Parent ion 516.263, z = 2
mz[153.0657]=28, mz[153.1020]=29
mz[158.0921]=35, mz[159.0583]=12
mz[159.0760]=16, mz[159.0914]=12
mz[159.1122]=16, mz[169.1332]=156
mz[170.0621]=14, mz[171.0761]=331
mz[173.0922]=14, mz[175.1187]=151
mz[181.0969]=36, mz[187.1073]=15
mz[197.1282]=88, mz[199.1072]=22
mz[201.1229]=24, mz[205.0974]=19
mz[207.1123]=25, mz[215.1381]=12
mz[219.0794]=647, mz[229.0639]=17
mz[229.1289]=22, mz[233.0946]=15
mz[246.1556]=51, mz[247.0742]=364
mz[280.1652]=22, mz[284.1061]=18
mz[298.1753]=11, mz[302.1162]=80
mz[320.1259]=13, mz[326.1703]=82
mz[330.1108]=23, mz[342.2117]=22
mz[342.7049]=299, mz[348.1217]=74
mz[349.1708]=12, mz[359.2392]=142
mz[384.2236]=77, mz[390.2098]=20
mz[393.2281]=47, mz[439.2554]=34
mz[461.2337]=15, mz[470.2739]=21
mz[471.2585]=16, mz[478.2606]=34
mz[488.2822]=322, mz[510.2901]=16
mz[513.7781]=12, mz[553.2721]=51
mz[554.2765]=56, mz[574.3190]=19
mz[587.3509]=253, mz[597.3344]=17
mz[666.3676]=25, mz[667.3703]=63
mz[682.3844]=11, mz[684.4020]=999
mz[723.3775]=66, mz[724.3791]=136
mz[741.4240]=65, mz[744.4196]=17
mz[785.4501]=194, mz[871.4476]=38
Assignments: 175.1187 (y1), 246.1556 (y2), 359.2392 (y3), 488.2822 (y4), 587.3509 (y5), 684.4020 (y6), 342.7049 (y6^2), 785.4501 (y7), 393.2281 (y7^2), 247.0742 (b2), 348.1217 (b3), 158.0921 (y1-NH3), 229.1289 (y2-NH3), 342.2117 (y3-NH3), 470.2739 (y4-H2O), 471.2585 (y4-NH3), 667.3703 (y6-NH3), 384.2236 (y7-H2O^2), 229.0639 (b2-H2O), 330.1108 (b3-H2O), 219.0794 (a2), 320.1259 (a3), 169.1332 (int PV-CO), 181.0969 (int TP-H2O), 197.1282 (int PV), 199.1072 (int TP), 233.0946 (int MT), 280.1652 (int TPV-H2O), 298.1753 (int TPV), 326.1703 (int PVE), 439.2554 (int PVEL), 510.2901 (int PVELA)
Putative peptide: DMTPVELAR (0.99)
Mods: none
Monoisotopic mass: 1030.5117 Da
Cleavages seen: 7 of 8
From protein: Peptidase T (pepT, Q5LLU1)
Order not shown by the fragments: D1-M2

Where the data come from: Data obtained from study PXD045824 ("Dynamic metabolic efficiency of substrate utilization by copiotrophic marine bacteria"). Species listed for the study: Alteromonas macleodii and Ruegeria pomeroyi DSS-3. The proteins were cleaved with trypsin. Measurements were performed with Orbitrap Fusion as the instrument.